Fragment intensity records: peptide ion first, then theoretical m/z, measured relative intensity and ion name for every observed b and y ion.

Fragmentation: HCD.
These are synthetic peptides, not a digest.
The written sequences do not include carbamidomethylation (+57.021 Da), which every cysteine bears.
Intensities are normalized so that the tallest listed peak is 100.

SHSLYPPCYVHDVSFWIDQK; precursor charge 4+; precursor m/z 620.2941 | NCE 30
147.113 ... 14 "y1"
225.098 ... 35 "b2"
275.171 ... 27 "y2"
312.130 ... 21 "b3"
345.184 ... 4 "y5 2+"
390.198 ... 30 "y3"
425.214 ... 39 "b4"
503.282 ... 35 "y4"
519.238 ... 3 "b13 3+"
588.278 ... 100 "b5"
630.966 ... 21 "y15 3+"
685.321 ... 8 "y16 3+"
685.330 ... 8 "b6"
689.362 ... 38 "y5"
728.819 ... 5 "b12 2+"
768.878 ... 6 "y12 2+"
821.870 ... 10 "b14 2+"
836.430 ... 5 "y6"
848.893 ... 11 "y13 2+"
897.419 ... 44 "y14 2+"
923.462 ... 15 "y7"
945.946 ... 12 "y15 2+"
1022.531 ... 5 "y8"
1137.557 ... 10 "y9"
1274.616 ... 5 "y10"

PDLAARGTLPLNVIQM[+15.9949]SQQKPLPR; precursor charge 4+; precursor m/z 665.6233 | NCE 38
175.119 ... 13 "y1"
213.087 ... 45 "b2"
272.172 ... 34 "y2"
326.171 ... 14 "b3"
341.188 ... 2 "b7 2+"
385.256 ... 5 "y3"
391.711 ... 19 "b8 2+"
397.208 ... 3 "b4"
448.253 ... 16 "b9 2+"
477.280 ... 5 "y8 2+"
482.309 ... 100 "y4"
496.780 ... 27 "b10 2+"
550.798 ... 7 "y9 2+"
553.322 ... 8 "b11 2+"
610.404 ... 16 "y5"
614.827 ... 11 "y10 2+"
624.346 ... 5 "b6"
659.878 ... 7 "b13 2+"
671.369 ... 16 "y11 2+"
681.368 ... 3 "b7"
720.903 ... 6 "y12 2+"
738.462 ... 16 "y6"
777.925 ... 9 "y13 2+"
780.449 ... 5 "b15 2+"
782.416 ... 22 "b8"
834.467 ... 5 "y14 2+"
866.521 ... 11 "y7"
882.993 ... 3 "y15 2+"
895.500 ... 65 "b9"
953.553 ... 24 "y8"
1100.588 ... 11 "y9"
1105.636 ... 8 "b11"
1219.679 ... 7 "b12"
1228.647 ... 8 "y10"
1341.731 ... 5 "y11"

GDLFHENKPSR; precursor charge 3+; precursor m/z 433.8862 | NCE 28
173.056 ... 8 "b2"
175.119 ... 5 "y1"
180.106 ... 6 "y3 2+"
262.151 ... 2 "y2"
286.140 ... 7 "b3"
301.174 ... 7 "y5 2+"
359.204 ... 41 "y3"
365.696 ... 2 "y6 2+"
434.225 ... 100 "y7 2+"
471.227 ... 1 "b8 2+"
487.299 ... 2 "y4"
507.759 ... 53 "y8 2+"
564.301 ... 31 "y9 2+"
570.267 ... 2 "b5"
601.342 ... 5 "y5"
621.815 ... 4 "y10 2+"
730.384 ... 9 "y6"
813.353 ... 2 "b7"
867.443 ... 1 "y7"